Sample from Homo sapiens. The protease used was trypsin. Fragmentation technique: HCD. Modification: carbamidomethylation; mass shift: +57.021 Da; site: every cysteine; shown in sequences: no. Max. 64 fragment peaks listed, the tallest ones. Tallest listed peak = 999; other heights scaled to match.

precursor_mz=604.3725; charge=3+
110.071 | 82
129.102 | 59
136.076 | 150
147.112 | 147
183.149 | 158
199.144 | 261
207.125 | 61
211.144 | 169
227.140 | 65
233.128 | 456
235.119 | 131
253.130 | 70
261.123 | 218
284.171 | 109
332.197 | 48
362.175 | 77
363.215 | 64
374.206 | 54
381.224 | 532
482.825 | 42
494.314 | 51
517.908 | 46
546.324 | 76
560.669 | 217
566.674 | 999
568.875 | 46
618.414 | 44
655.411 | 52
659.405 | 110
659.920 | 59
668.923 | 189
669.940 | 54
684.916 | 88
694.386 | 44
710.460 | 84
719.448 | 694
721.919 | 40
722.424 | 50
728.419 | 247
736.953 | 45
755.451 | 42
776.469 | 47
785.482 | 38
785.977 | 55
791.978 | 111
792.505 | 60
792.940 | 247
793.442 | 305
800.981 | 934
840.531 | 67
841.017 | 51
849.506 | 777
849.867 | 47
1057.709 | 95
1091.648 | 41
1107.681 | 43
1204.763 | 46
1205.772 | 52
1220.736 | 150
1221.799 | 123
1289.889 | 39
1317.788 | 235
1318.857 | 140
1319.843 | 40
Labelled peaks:
ion	m/z
y(1)	147.112
y(2)	284.171
y(3)	381.224
y(11)^2	668.923
y(12)^2	719.448
y(13)^2	800.981
y(14)^2	849.506
y(14)^3	566.674
b(2)	211.144
b(3)	374.206
b(11)	1317.788
b(11)^2	659.405
y(1)-H2O	129.102
y(3)-H2O	363.215
y(11)-H2O^2	659.920
y(13)-H2O^2	791.978
a(2)	183.149
PH-CO internal	207.125
PY-CO internal	233.128
PH internal	235.119
PY internal	261.123
immonium H	110.071
immonium Y	136.076
Best hit: IPYTTVLRLFLLPHK (prob. 0.99)
Precursor error: +4.8 ppm
Matched intensity: 65%
Cleavages seen: 8 of 14
Protein match: FACT complex subunit SSRP1 (SSRP1, Q08945)
Taxon: Homo sapiens
Residues the ladder does not order: T5-L11